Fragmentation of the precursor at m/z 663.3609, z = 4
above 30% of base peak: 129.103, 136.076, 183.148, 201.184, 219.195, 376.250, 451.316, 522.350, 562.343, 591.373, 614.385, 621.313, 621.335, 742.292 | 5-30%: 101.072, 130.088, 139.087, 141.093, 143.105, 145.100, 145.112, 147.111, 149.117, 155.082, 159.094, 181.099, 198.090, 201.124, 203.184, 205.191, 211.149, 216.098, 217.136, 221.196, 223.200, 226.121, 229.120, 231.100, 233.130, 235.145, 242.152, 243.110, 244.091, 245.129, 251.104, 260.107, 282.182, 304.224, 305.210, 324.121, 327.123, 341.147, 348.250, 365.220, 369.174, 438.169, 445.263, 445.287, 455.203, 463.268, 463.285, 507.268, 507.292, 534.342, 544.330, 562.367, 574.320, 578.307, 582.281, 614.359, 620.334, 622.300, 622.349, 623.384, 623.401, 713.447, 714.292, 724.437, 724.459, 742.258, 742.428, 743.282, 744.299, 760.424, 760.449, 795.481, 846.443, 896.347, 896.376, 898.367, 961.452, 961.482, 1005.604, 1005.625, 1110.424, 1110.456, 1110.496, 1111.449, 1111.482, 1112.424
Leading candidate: (itraq8)-AMNPQDLQNTEVPIATTAK(itraq8) (secure, 99%)
Modified residues: an iTRAQ 8-plex tag on the N-terminus and an iTRAQ 8-plex tag on K19 | Formula: C100[13C]14H192N30[15N]2O37S | Precursor mass error: -4.2 ppm | Backbone bonds with an ion: 11 of 18 | Protein: RAB3 GTPase activating non-catalytic protein subunit 2 (RAB3GAP2, A0ABI7W399) | Residues: 1342-1360 | Measured neutral mass: 2649.414 Da
Annotation:
- y1, 451.32
- y2, 522.35
- y3, 623.40
- y4, 724.46
- y5, 795.48
- y7, 1005.63
- b1, 376.25
- b2, 507.29
- b3, 621.34
- b5, 846.44
- b6, 961.48
- y8-NH3^2, 544.33
- a1, 348.25
- internal PIA, 282.18
- internal PQD, 341.15
- imm. Q, 101.07
- cleaved tag, 305.21

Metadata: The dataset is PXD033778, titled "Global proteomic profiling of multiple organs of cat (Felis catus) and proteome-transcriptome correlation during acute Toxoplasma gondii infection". Sampled organism(s): Felis catus. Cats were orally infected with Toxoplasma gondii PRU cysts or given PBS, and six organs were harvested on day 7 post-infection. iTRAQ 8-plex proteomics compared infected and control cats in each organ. Enzymatic digestion was performed using trypsin. Instrument: TripleTOF 5600.